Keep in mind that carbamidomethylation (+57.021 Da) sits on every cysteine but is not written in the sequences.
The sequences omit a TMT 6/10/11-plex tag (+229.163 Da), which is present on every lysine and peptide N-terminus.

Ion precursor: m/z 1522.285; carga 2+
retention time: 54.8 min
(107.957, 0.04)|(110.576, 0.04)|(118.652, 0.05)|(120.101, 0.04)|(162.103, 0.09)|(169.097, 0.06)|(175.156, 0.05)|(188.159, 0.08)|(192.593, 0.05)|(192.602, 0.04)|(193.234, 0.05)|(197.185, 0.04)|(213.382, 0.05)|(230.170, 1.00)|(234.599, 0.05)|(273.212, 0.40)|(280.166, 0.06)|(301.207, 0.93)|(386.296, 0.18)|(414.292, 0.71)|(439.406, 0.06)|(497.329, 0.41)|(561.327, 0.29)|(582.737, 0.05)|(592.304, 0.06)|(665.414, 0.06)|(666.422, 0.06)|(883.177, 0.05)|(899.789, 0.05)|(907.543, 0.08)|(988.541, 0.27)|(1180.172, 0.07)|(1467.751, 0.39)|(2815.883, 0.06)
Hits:
1. ALM[+15.9949]PALEELTFDPSSAHPSLVVSSSGR	low
Observed mass: 3042.555 Da
Fragment ions: 169.097 [internal PA]; 230.170 [cleaved tag]; 273.212 [a1]; 301.207 [b1]; 386.296 [a2]; 414.292 [b2]; 497.329 [b3-CH4SO]; 561.327 [b3]; 592.304 [y6]; 665.414 [b5-CH4SO]; 907.543 [b7-CH4SO]; 988.541 [y10]; 1467.751 [y15]

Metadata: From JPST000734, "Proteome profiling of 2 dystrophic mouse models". The sample was obtained from Mus musculus. Sample details: strain: C57BL/6 background; material: tibialis anterior muscle; health: mixed: healthy and Duchenne muscular dystrophy models; multiplexed genotypes: wild type, mdx, mdx52 (3 mice each); fraction: IEF fraction 59. The protease here was trypsin. Instrument: Q Exactive (fragmentation by HCD).